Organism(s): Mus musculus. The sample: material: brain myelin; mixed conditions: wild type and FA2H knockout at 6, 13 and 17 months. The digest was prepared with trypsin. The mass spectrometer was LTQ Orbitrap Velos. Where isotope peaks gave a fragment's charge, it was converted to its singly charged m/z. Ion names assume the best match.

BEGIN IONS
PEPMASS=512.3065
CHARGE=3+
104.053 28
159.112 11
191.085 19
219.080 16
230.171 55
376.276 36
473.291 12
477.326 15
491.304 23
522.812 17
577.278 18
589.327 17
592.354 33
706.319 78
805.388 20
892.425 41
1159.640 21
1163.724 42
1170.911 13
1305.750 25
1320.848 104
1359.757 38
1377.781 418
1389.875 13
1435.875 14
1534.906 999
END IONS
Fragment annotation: 376.276: y1 +K[TMT6plex] | 491.304: y2 +D | 1320.848: y5 +K[TMT6plex]K[TMT6plex]D | 1435.875: y6 +D | 522.812: b5²⁺ | 1159.640: b6 +D | 473.291: y2-H2O | 1534.906: parent | 230.171: cleaved tag
ID: [Acetyl]-GDK[TMT6plex]K[TMT6plex]DDK[TMT6plex]
Est. probability: 0.90
Lower-ranked matches: none found
Modifications: acetylation on the N-terminus, a TMT 6/10/11-plex tag on K3, a TMT 6/10/11-plex tag on K4 and a TMT 6/10/11-plex tag on K7
Formula: C58[13C]12H118N13[15N]3O21
Monoisotopic mass: 1533.8971 Da
Cleavages seen: 4 of 6
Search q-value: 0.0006
Observed mass: 1533.898 Da
Order taken from the database: K3-D5